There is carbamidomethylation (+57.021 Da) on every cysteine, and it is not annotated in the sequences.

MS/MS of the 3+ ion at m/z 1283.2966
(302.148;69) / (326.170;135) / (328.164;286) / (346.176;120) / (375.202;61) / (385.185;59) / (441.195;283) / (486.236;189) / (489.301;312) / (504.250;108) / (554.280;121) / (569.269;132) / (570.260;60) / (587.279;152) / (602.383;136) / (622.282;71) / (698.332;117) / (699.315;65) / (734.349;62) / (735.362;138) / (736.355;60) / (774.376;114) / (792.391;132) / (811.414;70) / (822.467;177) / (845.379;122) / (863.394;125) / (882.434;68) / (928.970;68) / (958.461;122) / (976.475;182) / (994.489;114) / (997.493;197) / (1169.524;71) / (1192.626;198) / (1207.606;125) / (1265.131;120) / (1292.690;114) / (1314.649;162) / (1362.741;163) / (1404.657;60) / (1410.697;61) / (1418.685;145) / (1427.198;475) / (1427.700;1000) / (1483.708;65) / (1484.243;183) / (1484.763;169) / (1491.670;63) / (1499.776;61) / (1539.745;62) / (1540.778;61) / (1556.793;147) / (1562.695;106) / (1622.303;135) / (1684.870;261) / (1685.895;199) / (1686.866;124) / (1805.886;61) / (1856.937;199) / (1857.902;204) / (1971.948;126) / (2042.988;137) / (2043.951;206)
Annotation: no assignments
Proposed peptide: no confident match
Measured neutral mass: 3846.868 Da

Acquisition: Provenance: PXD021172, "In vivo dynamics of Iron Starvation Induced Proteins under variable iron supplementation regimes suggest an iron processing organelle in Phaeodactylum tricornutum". Species sampled: Phaeodactylum tricornutum. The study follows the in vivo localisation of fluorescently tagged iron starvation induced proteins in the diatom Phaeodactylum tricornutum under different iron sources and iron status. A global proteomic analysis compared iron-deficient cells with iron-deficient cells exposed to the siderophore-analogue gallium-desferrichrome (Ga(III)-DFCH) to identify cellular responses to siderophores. Recorded for this sample: material: cells. The proteins underwent trypsin digestion. Instrument for these spectra: Q Exactive Plus.